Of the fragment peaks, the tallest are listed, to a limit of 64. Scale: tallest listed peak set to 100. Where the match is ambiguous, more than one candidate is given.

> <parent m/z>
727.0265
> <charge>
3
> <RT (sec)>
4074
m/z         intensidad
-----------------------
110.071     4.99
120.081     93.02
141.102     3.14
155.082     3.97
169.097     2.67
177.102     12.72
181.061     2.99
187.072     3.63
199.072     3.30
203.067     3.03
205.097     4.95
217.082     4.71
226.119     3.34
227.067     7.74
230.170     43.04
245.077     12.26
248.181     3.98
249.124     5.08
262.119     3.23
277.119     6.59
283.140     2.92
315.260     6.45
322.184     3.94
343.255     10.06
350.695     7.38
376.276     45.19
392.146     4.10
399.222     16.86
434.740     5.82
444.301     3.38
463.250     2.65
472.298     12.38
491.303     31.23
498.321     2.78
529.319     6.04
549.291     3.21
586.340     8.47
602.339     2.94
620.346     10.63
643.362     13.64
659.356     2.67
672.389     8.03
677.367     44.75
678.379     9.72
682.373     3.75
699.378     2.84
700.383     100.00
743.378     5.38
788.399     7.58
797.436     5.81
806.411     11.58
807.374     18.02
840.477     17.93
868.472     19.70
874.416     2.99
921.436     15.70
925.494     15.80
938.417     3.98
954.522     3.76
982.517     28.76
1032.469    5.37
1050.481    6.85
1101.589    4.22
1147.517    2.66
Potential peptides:
* [+229.1629]-LEGGGGPAGGFEDEGEDK[+229.1629]	high
Modifications: a TMT 6/10/11-plex tag on the N-terminus and a TMT 6/10/11-plex tag on K18; Mass error: +4.3 ppm; Bond coverage: 17 of 17; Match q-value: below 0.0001; From protein: ETS domain-containing transcription factor ERF (ERF, P50548); Residues: 494-511; Taxon: Homo sapiens; Measured neutral mass: 2178.058 Da
Fragment assignments:
376.276,y1
491.303,y2
620.346,y3
677.367,y4
806.411,y5
921.436,y6
1050.481,y7
343.255,b1
472.298,b2
529.319,b3
586.340,b4
643.362,b5
700.383,b6
797.436,b7
868.472,b8
925.494,b9
982.517,b10
602.339,y3-H2O
659.356,y4-H2O
788.399,y5-H2O
1032.469,y7-H2O
682.373,b6-H2O
315.260,a1
444.301,a2
672.389,a6
840.477,a8
954.522,a10
141.102,int PA-CO
155.082,int GP
169.097,int PA
177.102,int GF-CO
187.072,int EG
205.097,int GF
217.082,int ED-CO
226.119,int GPA
227.067,int ED-H2O
245.077,int ED
249.124,int FE-CO
262.119,int GGF
277.119,int FE
283.140,int GGPA
392.146,int FED
120.081,Imm-F
230.170,tag ion

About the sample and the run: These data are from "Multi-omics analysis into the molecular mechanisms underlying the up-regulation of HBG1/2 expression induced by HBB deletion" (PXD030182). Species sampled: Homo sapiens. The sample: strain: HUDEP2; material: cells; mixed conditions: wild type and HBB knockout. Enzymatic digestion was performed using trypsin. The mass spectrometer used was LTQ Orbitrap, with HCD as the fragmentation method.